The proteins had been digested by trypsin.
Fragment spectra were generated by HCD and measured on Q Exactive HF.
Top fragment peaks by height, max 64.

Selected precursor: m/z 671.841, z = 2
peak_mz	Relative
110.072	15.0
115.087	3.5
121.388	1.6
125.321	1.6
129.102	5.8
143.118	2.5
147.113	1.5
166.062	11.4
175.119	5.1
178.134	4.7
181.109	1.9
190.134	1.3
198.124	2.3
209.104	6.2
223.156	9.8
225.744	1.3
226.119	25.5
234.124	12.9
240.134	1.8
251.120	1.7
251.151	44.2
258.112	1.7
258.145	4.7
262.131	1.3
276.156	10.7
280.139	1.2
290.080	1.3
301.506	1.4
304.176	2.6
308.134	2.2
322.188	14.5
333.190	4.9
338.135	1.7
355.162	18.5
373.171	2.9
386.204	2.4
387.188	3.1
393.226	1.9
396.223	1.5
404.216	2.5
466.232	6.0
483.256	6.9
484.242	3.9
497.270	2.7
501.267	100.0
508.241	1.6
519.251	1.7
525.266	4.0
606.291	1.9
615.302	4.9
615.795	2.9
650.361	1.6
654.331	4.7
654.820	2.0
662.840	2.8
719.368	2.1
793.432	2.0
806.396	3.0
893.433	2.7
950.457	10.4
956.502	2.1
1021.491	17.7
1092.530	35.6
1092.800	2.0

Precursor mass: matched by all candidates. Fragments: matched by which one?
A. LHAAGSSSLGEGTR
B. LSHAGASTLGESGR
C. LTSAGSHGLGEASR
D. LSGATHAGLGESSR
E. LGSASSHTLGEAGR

Best fit: A

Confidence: high, 99%
Annotated peaks:
110.07,immonium H
175.12,y1
223.16,a2
240.13,int. SLG-H2O
251.15,b2
258.15,int. SLG
280.14,int. HAA
304.18,b3-H2O
322.19,b3
333.19,y3
387.19,int. SLGE
393.23,b4
519.25,y5
606.29,b7-H2O
615.30,y13^2
662.84,precursor-H2O^2
719.37,y7
806.40,y8
893.43,y9
950.46,y10
1021.49,y11
1092.53,y12